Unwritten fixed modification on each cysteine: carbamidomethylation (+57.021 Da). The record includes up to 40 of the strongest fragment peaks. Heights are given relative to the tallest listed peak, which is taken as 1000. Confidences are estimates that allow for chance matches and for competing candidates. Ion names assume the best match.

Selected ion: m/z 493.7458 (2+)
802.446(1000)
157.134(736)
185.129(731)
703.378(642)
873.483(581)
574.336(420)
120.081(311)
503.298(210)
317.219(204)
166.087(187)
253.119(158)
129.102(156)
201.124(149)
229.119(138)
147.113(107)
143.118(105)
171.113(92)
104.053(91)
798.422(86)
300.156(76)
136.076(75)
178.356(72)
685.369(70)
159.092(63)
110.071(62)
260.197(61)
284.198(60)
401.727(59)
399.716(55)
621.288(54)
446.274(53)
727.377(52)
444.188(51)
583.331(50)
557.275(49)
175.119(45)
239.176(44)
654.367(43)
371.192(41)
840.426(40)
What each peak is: 166.087 -> y1 +F, 253.119 -> y2 +S, 621.288 -> b5, 120.081 -> immonium F
Candidate: TKEDFISF
Probability correct: 60%
Lower-ranked matches: anything else (40%)
Precursor neutral mass: 985.477 Da

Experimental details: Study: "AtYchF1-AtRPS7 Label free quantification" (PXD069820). In terms of species, the sample is from Arabidopsis thaliana. Recorded for this sample: material: whole seedlings; time: 11 days old. Protease used: trypsin. Spectra were acquired by HCD fragmentation; the instrument was Orbitrap Fusion Lumos.